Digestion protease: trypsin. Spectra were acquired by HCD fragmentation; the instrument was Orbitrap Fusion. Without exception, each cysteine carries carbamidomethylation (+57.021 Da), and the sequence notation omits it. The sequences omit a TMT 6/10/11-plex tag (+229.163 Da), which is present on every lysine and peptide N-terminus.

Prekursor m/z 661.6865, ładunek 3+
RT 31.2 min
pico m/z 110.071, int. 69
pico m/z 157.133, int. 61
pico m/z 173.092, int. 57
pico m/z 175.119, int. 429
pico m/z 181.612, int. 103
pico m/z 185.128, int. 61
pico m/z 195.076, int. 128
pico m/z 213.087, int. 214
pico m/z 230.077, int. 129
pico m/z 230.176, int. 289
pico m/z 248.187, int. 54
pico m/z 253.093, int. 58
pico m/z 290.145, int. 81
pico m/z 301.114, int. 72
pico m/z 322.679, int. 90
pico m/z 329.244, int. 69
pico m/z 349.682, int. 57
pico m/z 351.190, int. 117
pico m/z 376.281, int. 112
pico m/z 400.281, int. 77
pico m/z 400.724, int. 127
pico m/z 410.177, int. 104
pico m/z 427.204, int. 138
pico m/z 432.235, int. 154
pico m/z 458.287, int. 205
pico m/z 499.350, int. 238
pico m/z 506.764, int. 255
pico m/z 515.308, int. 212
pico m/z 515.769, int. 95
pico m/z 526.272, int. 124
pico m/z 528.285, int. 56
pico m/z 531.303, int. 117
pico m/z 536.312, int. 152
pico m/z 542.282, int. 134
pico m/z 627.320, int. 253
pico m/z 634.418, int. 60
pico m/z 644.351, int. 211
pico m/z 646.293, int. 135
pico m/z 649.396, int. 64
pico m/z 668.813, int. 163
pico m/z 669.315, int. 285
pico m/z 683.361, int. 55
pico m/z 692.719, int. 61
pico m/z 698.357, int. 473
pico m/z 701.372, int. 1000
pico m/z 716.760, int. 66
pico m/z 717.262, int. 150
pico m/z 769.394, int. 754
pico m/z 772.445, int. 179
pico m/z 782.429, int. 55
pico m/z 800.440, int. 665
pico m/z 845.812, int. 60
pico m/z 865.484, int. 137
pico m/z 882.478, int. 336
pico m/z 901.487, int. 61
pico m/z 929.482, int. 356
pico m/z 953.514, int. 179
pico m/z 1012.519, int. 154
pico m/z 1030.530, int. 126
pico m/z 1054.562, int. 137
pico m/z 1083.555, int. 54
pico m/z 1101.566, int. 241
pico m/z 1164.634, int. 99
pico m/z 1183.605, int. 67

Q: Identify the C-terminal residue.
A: The residue is arginine (R).

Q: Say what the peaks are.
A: 175.119 is y(1) | 290.145 is y(2) | 427.204 is y(3) | 526.272 is y(4) | 627.320 is y(5) | 698.357 is y(6) | 349.682 is y(6)^2 | 769.394 is y(7) | 882.478 is y(8) | 953.514 is y(9) | 1054.562 is y(10) | 1183.605 is y(11) | 644.351 is b(4) | 701.372 is b(5) | 800.440 is b(6) | 929.482 is b(7) | 1030.530 is b(8) | 1101.566 is b(9) | 410.177 is y(3)-NH3 | 683.361 is b(5)-H2O | 782.429 is b(6)-H2O | 1012.519 is b(8)-H2O | 1083.555 is b(9)-H2O | 901.487 is a(7) | 157.133 is AL-CO internal | 173.092 is TA internal | 185.128 is AL internal | 253.093 is HD internal | 110.071 is immonium H

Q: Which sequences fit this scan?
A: {"VGEEGVETALAATVHDR": "99%"}

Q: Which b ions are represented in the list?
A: b4, b5, b6, b7, b8 and b9.